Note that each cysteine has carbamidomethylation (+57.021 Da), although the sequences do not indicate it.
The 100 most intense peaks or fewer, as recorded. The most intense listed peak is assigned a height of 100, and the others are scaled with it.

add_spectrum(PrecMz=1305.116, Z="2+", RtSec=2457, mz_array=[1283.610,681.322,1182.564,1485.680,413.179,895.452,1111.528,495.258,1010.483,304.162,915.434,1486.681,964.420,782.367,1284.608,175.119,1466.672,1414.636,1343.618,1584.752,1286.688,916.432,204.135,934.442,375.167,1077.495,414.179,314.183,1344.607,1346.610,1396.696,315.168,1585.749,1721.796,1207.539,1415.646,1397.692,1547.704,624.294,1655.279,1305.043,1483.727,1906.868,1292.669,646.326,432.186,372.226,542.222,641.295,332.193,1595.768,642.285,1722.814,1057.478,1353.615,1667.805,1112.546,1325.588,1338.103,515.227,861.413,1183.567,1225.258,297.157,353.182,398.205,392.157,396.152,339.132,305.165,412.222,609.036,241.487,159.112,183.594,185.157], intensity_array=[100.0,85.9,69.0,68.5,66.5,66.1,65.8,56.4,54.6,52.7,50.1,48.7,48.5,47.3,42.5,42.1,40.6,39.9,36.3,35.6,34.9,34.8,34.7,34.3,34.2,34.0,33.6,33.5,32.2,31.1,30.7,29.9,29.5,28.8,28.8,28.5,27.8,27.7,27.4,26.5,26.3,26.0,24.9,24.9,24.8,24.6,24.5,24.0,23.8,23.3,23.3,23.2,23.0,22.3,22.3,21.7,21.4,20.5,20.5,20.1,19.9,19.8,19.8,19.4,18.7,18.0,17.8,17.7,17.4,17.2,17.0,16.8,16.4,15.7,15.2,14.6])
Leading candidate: LTGGSFTVDM[+15.9949]TSLTATDLTGEYQGK, probability 99%
Mods: oxidation on M10
Monoisotopic mass: 2608.2214 Da
Cleavages seen: 13 of 24
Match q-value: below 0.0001
Observed mass: 2608.217 Da
Fragment assignments:
  204.135 y2
  314.183 y3-H2O
  315.168 y3-NH3
  332.193 y3
  398.205 b5-H2O
  495.258 y4
  624.294 y5
  681.322 y6
  782.367 y7
  895.452 y8
  1010.483 y9
  1111.528 y10
  1182.564 y11
  1183.567 y11 M+1
  1283.610 y12
  1284.608 y12 M+1
  1396.696 y13
  1397.692 y13 M+1
  1483.727 y14
  1667.805 y16-CH4SO

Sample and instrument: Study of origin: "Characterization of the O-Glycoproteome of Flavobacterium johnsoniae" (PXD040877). Sample organism: Flavobacterium johnsoniae UW101. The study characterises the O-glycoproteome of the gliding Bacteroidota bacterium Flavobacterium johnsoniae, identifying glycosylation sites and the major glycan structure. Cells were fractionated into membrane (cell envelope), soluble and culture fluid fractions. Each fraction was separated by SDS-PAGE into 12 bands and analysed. The sample: strain: UW101; extract: SDS-PAGE gel bands, trypsin digest. Proteins were cut into peptides with trypsin. The data come from Orbitrap Fusion Lumos.